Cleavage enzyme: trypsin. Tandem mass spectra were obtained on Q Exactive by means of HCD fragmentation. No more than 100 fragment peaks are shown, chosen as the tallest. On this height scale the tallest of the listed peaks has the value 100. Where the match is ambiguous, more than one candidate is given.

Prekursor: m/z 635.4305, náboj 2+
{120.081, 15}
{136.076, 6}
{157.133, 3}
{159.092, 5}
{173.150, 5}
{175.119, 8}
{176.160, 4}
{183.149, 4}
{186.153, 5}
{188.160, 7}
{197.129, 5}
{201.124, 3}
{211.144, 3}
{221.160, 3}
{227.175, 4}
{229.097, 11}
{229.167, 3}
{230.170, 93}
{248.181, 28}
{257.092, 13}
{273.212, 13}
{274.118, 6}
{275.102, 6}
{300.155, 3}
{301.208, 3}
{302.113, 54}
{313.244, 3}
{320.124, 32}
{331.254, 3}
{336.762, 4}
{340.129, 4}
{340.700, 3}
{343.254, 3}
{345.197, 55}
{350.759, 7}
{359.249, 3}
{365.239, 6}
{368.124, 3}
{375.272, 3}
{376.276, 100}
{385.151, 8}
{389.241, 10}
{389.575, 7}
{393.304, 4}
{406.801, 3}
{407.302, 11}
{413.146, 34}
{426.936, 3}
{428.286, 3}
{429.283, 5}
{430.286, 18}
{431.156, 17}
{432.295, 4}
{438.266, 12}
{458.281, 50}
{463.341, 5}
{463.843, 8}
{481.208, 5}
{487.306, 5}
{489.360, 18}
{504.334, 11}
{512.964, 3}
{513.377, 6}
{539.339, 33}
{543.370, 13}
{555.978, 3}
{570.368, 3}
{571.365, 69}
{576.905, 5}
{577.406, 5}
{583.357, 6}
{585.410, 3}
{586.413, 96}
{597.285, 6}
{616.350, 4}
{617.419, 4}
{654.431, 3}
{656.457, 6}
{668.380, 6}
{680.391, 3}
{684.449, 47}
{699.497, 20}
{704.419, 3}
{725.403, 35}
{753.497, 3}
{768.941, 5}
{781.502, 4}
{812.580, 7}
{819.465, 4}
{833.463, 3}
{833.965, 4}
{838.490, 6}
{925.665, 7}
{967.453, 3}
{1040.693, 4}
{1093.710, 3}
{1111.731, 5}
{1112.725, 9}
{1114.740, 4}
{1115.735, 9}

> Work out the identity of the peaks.
y(1)+ = 376.276, y(2)+ = 489.360, y(3)+ = 586.413, y(4)+ = 699.497, y(5)+ = 812.580, y(6)+ = 925.665, y(6)++ = 463.341, b(1)+ = 345.197, b(2)+ = 458.281, b(3)+ = 571.365, b(4)+ = 684.449, b(5)+ = 781.502, y(1)-NH3+ = 359.249, a(2)+ = 430.286, a(3)+ = 543.370, a(4)+ = 656.457, internal LP-CO = 183.149, internal LP = 211.144, internal LL = 227.175, intact tag = 230.170

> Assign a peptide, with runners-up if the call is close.
[TMT6plex]-DLLLPIK[TMT6plex]
Reliability: 99%